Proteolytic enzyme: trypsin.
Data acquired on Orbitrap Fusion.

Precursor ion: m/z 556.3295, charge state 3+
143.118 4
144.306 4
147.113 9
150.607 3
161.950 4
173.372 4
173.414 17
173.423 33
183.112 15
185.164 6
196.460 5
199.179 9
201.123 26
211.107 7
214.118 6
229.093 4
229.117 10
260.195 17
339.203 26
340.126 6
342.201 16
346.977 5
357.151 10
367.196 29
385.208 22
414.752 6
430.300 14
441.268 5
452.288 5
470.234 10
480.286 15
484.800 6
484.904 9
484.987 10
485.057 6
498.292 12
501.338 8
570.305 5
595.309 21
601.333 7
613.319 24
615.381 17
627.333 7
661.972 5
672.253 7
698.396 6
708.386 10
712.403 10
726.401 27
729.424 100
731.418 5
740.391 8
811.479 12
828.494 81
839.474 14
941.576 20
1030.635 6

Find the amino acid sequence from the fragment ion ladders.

Since the precursor at m/z 556.3295 has charge 3+, its neutral mass is 1665.967 Da.

y series, C-terminal end first, starting from the mass of water plus a proton (19.018):
y1 147.113: +128.095 = K
y2 260.195: +113.082 = L/I
y4 430.300: +170.105 = a gap that could be A + V, or G + L/I
y5 501.338: +71.038 = A
y6 615.381: +114.043 = N
y7 729.424: +114.043 = N
y8 828.494: +99.070 = V
y9 941.576: +113.082 = L/I
Delta (MH+ - last y): 725.40 = a gap (residues unknown)

From a start of one proton (1.007), the b ions read from the N-terminal end:
b2 229.117: +228.110 = a gap that could be D + L/I, or E + V, or M + P
b 385.208: +156.091 = a gap that could be R, or G + V
b 498.292: +113.084 = L/I
b 613.319: +115.027 = D
b 726.401: +113.082 = L/I
b 839.474: +113.073 = L/I

What the steps support is [228.110 Da][156.091 Da]LDLLVNNA[170.105 Da]LK; they leave the rest open. Any L could be I.

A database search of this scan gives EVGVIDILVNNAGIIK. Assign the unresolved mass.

Gap 228.110 -> EV (228.111)
Gap 156.091 -> GV (156.090)
Gap 170.105 -> GI (170.106)
Peptide mass: 1665.967 Da (calculated).

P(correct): 99%
Assignments:
y1+ 147.11
y2+ 260.20
y4+ 430.30
y5+ 501.34
y6+ 615.38
y7+ 729.42
y8+ 828.49
y8++ 414.75
y9+ 941.58
b2+ 229.12
b4+ 385.21
b5+ 498.29
b6+ 613.32
b7+ 726.40
b8+ 839.47
y7-NH3+ 712.40
b2-H2O+ 211.11
b4-H2O+ 367.20
b5-H2O+ 480.29
b6-H2O+ 595.31
b7-H2O+ 708.39
a2+ 201.12
int. VN 214.12
int. NN 229.09
int. IDI 342.20
int. NNAG 357.15
int. VIDI 441.27